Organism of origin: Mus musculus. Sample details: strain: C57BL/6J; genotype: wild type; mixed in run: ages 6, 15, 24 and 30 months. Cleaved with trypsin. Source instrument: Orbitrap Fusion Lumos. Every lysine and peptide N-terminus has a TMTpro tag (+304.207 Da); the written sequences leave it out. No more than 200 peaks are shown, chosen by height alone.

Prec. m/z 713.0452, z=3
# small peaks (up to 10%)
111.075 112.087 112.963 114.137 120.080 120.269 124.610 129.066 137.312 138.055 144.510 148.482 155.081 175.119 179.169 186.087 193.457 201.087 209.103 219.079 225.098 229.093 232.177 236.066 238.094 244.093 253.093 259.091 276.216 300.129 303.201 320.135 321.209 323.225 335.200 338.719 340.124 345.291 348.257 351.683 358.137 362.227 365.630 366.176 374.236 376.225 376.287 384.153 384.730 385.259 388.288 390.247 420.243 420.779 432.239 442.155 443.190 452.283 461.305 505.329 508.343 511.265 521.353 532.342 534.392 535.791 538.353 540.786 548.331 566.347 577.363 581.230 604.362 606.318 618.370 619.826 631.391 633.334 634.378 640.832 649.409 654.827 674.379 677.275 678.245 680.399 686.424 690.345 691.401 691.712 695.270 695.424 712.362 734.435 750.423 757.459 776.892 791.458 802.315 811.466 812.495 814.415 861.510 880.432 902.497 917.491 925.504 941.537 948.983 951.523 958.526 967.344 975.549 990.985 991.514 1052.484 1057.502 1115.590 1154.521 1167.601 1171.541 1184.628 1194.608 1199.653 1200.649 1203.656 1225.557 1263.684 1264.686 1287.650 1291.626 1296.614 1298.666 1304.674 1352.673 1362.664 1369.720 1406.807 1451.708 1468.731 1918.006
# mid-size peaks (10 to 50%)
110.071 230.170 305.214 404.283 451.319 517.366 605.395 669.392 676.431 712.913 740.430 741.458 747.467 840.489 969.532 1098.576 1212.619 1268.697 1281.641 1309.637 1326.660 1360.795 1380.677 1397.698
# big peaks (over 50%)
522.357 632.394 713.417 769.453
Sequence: VLDHAEENNAAM[Oxidation]AK
Confidence: 99%
Molecular formula: C78[13C]14H151N21[15N]4O30S | Mass error: +0.3 ppm | Explained intensity: 67% | Bonds covered: 13 of 13 | Protein match: Uracil phosphoribosyltransferase homolog (Uprt, B1AVZ0) | Taxon: Mus musculus | Observed mass: 2136.114 Da
Assignments:
mz,ion
769.453,b4
632.394,b3
522.357,y2
969.532,b6
451.319,y1
840.489,b5
676.431,y4-CH4SO
110.071,immonium H
605.395,y3-CH4SO
1098.576,b7
1326.660,b9
1397.698,b10
1212.619,b8
404.283,b1
740.430,y4
1309.637,b9-NH3
305.214,whole tag
669.392,y3
747.467,y5-CH4SO
741.458,a4
1380.677,b10-NH3
517.366,b2
1298.666,a9
376.287,a1
941.537,a6
811.466,y5
861.510,y6-CH4SO
1451.708,b11-NH3
654.827,b9-H2O++
1194.608,b8-H2O
209.103,HA internal
975.549,y7-CH4SO
376.225,b4-H2O++
812.495,a5
1468.731,b11
201.087,AE internal
1184.628,a8
951.523,b6-H2O
225.098,DH-CO internal
690.345,b10-H2O++
335.200,y3++
300.129,NNA internal
366.176,LDH internal
229.093,NN internal
691.712,p-CH4SO+++
925.504,y6
505.329,y2-NH3
253.093,DH internal
540.786,b7-H2O++
244.093,EN internal
303.201,y3-CH4SO++
186.087,NA internal
1304.674,y10-CH4SO
219.079,AM[Oxidation] internal
340.124,ENN-H2O internal
259.091,EE internal
358.137,ENN internal
111.075,immonium H isotope